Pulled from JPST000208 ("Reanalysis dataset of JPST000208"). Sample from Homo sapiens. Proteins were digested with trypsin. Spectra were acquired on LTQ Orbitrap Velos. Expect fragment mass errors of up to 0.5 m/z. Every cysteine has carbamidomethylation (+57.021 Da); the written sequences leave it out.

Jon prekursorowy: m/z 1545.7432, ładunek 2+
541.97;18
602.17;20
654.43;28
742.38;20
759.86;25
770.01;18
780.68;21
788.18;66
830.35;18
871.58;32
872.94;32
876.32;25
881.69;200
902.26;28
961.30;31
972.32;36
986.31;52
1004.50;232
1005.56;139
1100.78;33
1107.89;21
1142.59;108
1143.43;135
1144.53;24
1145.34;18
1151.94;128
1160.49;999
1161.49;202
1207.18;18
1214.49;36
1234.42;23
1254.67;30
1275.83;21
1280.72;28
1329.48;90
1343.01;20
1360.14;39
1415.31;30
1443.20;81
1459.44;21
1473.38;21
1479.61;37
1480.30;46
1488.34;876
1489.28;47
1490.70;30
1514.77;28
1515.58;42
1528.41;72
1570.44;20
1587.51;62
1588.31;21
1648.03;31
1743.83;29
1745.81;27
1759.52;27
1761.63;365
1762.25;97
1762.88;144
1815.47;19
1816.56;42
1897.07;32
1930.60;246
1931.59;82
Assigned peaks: y10 1160.49 | y27^2+ 1488.34 | y15 1761.63 | b18 1930.60 | y10 13C 1161.49 | y15^2+ 881.69 | y20^2+ 1151.94 | y10-H2O 1142.59 | b13 1329.48 | b18 13C 1931.59 | b14 1443.20 | b8 788.18 | b10 972.32 | b12 1214.49 | y15-H2O 1743.83 | y7-NH3 876.32
Proposed sequence: DGGNPFAEPSELDNPFQDPAVIQHRPSR (highly likely, 90%)
Modified residues: none
Molecular formula: C134H200N40O45
Theoretical neutral mass: 3089.4591 Da
Mass error: +4.1 ppm
Matched intensity: 64%
Organism: Homo sapiens
Neutral mass: 3089.472 Da
Residues the ladder does not order: G2-E8, P9-S10, E11-L12, P15-D18, P19-R28